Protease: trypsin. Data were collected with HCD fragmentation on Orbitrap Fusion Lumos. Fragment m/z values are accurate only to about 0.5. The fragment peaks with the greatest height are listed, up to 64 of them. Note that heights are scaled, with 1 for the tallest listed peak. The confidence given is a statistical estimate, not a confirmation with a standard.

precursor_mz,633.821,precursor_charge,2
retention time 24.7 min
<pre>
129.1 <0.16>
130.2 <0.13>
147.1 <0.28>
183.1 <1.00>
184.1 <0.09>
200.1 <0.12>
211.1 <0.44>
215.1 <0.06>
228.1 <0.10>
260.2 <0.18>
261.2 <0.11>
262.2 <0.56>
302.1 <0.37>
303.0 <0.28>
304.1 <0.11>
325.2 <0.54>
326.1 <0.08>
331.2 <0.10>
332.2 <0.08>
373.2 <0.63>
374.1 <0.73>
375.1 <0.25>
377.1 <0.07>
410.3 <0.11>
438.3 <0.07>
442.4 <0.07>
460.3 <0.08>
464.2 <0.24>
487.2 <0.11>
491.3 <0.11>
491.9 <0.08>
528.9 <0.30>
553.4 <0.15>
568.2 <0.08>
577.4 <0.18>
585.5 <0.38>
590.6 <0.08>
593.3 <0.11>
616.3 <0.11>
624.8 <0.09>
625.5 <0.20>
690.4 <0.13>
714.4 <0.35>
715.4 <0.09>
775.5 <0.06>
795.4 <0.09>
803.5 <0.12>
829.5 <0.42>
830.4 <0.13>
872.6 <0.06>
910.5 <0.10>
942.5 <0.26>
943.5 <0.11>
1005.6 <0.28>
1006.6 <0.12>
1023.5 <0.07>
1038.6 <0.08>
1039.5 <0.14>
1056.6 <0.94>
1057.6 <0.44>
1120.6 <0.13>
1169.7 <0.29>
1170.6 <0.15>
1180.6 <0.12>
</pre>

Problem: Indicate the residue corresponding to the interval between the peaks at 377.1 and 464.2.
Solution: The gap is 87.1, which matches serine (S), residue mass 87.0.

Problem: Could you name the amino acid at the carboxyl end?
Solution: Lysine, symbol K.

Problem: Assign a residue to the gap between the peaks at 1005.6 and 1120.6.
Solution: The spacing comes out at 115.0. That corresponds to aspartate (D), residue mass 115.0.

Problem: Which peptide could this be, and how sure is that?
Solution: PLNIDHLSDDK (0.99)

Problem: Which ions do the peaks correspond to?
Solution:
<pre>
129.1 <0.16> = y1-H2O
130.2 <0.13> = ?
147.1 <0.28> = y1
183.1 <1.00> = a2
184.1 <0.09> = ?
200.1 <0.12> = ?
211.1 <0.44> = b2
215.1 <0.06> = ?
228.1 <0.10> = ?
260.2 <0.18> = ?
261.2 <0.11> = ?
262.2 <0.56> = y2
302.1 <0.37> = ?
303.0 <0.28> = ?
304.1 <0.11> = ?
325.2 <0.54> = b3
326.1 <0.08> = ?
331.2 <0.10> = ?
332.2 <0.08> = ?
373.2 <0.63> = ?
374.1 <0.73> = ?
375.1 <0.25> = ?
377.1 <0.07> = y3
410.3 <0.11> = a4
438.3 <0.07> = b4
442.4 <0.07> = ?
460.3 <0.08> = ?
464.2 <0.24> = y4
487.2 <0.11> = ?
491.3 <0.11> = ?
491.9 <0.08> = ?
528.9 <0.30> = y9++
553.4 <0.15> = b5
568.2 <0.08> = ?
577.4 <0.18> = y5
585.5 <0.38> = y10++
590.6 <0.08> = ?
593.3 <0.11> = ?
616.3 <0.11> = ?
624.8 <0.09> = precursor-H2O++
625.5 <0.20> = ?
690.4 <0.13> = b6
714.4 <0.35> = y6
715.4 <0.09> = y6 iso1
775.5 <0.06> = a7
795.4 <0.09> = ?
803.5 <0.12> = b7
829.5 <0.42> = y7
830.4 <0.13> = y7 iso1
872.6 <0.06> = b8-H2O
910.5 <0.10> = ?
942.5 <0.26> = y8
943.5 <0.11> = y8 iso1
1005.6 <0.28> = b9
1006.6 <0.12> = b9 iso1
1023.5 <0.07> = ?
1038.6 <0.08> = y9-H2O
1039.5 <0.14> = y9-NH3
1056.6 <0.94> = y9
1057.6 <0.44> = y9 iso1
1120.6 <0.13> = b10
1169.7 <0.29> = y10
1170.6 <0.15> = y10 iso1
1180.6 <0.12> = ?
</pre>

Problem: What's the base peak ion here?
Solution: The m/z 183.1 peak is a2, meaning the first 2 residues (PL), charge 1+, minus CO.

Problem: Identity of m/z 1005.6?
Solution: What appears at m/z 1005.6 is b9, namely the first 9 residues (PLNIDHLSD), charge 1+.

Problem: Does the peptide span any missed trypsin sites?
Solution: Zero missed sites.